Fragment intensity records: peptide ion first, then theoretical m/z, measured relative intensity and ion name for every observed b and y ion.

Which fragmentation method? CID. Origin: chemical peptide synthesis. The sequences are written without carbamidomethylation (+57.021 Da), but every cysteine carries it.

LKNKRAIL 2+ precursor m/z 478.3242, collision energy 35
242.186 (11%) <b2>
242.666 (3%) <b4^2>
245.186 (1%) <y2>
320.716 (2%) <b5^2>
356.229 (10%) <b3>
357.735 (6%) <y6^2>
412.777 (100%) <b7^2>
421.782 (58%) <y7^2>
472.324 (7%) <y4>
600.419 (12%) <y5>
640.425 (2%) <b5>
711.462 (3%) <b6>
714.462 (67%) <y6>
824.547 (1%) <b7>
842.557 (2%) <y7>

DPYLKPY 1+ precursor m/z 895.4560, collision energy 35
279.134 (2%) <y2>
376.150 (45%) <b3>
407.229 (7%) <y3>
489.234 (63%) <b4>
520.313 (4%) <y4>
617.329 (21%) <b5>
683.376 (5%) <y5>
714.382 (2%) <b6>
780.429 (100%) <y6>

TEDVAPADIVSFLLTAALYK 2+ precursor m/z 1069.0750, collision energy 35
346.124 (4%) <b3>
423.260 (3%) <y3>
445.193 (2%) <b4>
494.297 (4%) <y4>
516.230 (11%) <b5>
565.334 (4%) <y5>
666.382 (9%) <y6>
684.320 (1%) <b7>
779.466 (9%) <y7>
799.347 (2%) <b8>
811.464 (12%) <y15^2>
846.982 (12%) <y16^2>
892.550 (10%) <y8>
912.431 (6%) <b9>
1011.499 (6%) <b10>
1039.619 (10%) <y9>
1098.531 (2%) <b11>
1126.651 (25%) <y10>
1225.719 (20%) <y11>
1245.600 (3%) <b12>
1338.803 (9%) <y12>
1358.684 (3%) <b13>
1453.830 (9%) <y13>
1471.768 (2%) <b14>
1524.867 (2%) <y14>
1572.816 (1%) <b15>
1621.920 (100%) <y15>
1692.957 (16%) <y16>
1714.890 (2%) <b17>

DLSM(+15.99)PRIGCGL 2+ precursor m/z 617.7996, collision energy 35
229.118 (4%) <b2>
316.150 (5%) <b3>
349.154 (3%) <y3>
358.673 (3%) <b6^2>
406.175 (4%) <y4>
460.228 (6%) <y8^2>
463.186 (10%) <b4>
503.744 (58%) <y9^2>
519.260 (6%) <y5>
523.742 (11%) <b9^2>
552.252 (11%) <b10^2>
560.238 (4%) <b5>
675.361 (2%) <y6>
716.340 (6%) <b6>
772.413 (100%) <y7>
829.424 (12%) <b7>
886.445 (4%) <b8>
919.449 (12%) <y8>
1006.481 (16%) <y9>
1046.476 (4%) <b9>

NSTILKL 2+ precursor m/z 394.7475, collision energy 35
132.102 (22%) <y1>
202.082 (49%) <b2>
243.686 (1%) <y4^2>
260.197 (31%) <y2>
294.210 (2%) <y5^2>
303.130 (10%) <b3>
329.200 (27%) <b6^2>
337.726 (6%) <y6^2>
373.281 (37%) <y3>
416.214 (12%) <b4>
486.365 (52%) <y4>
529.298 (30%) <b5>
587.413 (100%) <y5>
657.393 (44%) <b6>
674.445 (10%) <y6>

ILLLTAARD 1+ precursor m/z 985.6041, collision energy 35
340.259 (4%) <b3>
432.220 (4%) <y4>
453.344 (2%) <b4>
533.268 (3%) <y5>
554.391 (4%) <b5>
625.428 (6%) <b6>
646.352 (5%) <y6>
696.465 (6%) <b7>
759.436 (6%) <y7>
852.567 (100%) <b8>
872.520 (3%) <y8>

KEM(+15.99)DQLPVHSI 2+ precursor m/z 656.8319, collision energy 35
219.134 (2%) <y2>
258.145 (2%) <b2>
356.193 (25%) <y3>
397.232 (1%) <y7^2>
405.180 (2%) <b3>
429.705 (2%) <b7^2>
454.745 (2%) <y8^2>
455.261 (2%) <y4>
479.239 (1%) <b8^2>
520.207 (43%) <b4>
528.263 (3%) <y9^2>
547.769 (100%) <b9^2>
552.314 (58%) <y5>
591.285 (76%) <b10^2>
592.784 (6%) <y10^2>
648.266 (93%) <b5>
665.398 (8%) <y6>
761.350 (52%) <b6>
793.457 (20%) <y7>
858.403 (3%) <b7>
908.484 (5%) <y8>
957.471 (76%) <b8>
1055.519 (6%) <y9>
1094.530 (5%) <b9>
1181.562 (2%) <b10>
1184.562 (9%) <y10>

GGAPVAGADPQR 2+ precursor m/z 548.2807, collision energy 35
283.140 (1%) <b4>
382.208 (9%) <b5>
400.230 (13%) <y3>
453.246 (29%) <b6>
455.741 (100%) <y9^2>
491.259 (16%) <y10^2>
510.267 (8%) <b7>
515.257 (13%) <y4>
581.304 (10%) <b8>
586.294 (7%) <y5>
643.316 (44%) <y6>
696.331 (9%) <b9>
714.353 (23%) <y7>
813.421 (3%) <y8>
910.474 (3%) <y9>
921.442 (2%) <b11>

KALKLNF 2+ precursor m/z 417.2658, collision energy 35
166.086 (22%) <y1>
200.139 (5%) <b2>
261.158 (1%) <y4^2>
280.129 (7%) <y2>
313.223 (16%) <b3>
317.700 (11%) <y5^2>
334.726 (42%) <b6^2>
353.218 (4%) <y6^2>
393.213 (7%) <y3>
441.318 (6%) <b4>
521.308 (10%) <y4>
554.402 (8%) <b5>
634.392 (43%) <y5>
668.445 (15%) <b6>
705.429 (100%) <y6>